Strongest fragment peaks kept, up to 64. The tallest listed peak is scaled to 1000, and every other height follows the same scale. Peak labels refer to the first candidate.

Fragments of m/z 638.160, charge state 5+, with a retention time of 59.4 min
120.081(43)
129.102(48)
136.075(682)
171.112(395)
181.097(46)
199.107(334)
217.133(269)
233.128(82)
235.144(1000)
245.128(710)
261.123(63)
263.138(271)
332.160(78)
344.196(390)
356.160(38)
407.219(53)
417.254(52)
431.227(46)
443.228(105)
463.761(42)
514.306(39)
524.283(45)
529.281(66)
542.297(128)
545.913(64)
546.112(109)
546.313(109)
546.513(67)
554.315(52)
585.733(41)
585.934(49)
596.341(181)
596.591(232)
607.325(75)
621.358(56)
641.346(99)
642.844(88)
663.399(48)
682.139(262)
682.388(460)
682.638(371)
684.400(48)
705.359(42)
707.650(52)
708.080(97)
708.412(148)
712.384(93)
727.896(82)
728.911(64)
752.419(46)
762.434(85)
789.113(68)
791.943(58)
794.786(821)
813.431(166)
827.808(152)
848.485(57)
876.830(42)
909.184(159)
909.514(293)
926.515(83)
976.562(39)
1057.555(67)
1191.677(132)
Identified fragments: 417.254: y3, 554.315: y4, 641.346: y5, 712.384: y6, 813.431: y7, 407.219: y7^2, 926.515: y8, 463.761: y8^2, 1057.555: y9, 529.281: y9^2, 607.325: y11^2, 642.844: y12^2, 727.896: y14^2, 791.943: y15^2, 848.485: y16^2, 976.562: y18^2, 684.400: y19^3, 708.080: y20^3, 762.434: y21^3, 1191.677: y22^2, 794.786: y22^3, 827.808: y23^3, 876.830: y24^3, 909.184: y25^3, 263.138: b2, 705.359: b6, 129.102: y1-H2O, 245.128: b2-H2O, 443.228: b4-H2O, 235.144: a2, 171.112: internal AV, 181.097: internal PT-H2O, 199.107: internal PT, 233.128: internal PY-CO, 261.123: internal PY, 332.160: internal PYA, 344.196: internal PFV, 431.227: internal VPYA, 542.297: internal PTPFV, 120.081: Imm-F, 136.075: Imm-Y, 708.412: y20^3 iso1, 909.514: y25^3 iso1
Suggested sequence: YVPTPFVPYAVQKLKAVAGVMITASHNRK picked at isotope +1 (high)
Calculated mass: 3184.7583 Da; Explained intensity: 74%; Organism: Homo sapiens; Residues the ladder does not order: Y1-V2, P3-T4, Q12-K13, A16-V17, G19-V20, N27-K29

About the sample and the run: The sample was sourced from Homo sapiens. Protease for the digest: trypsin. Fragmentation: HCD.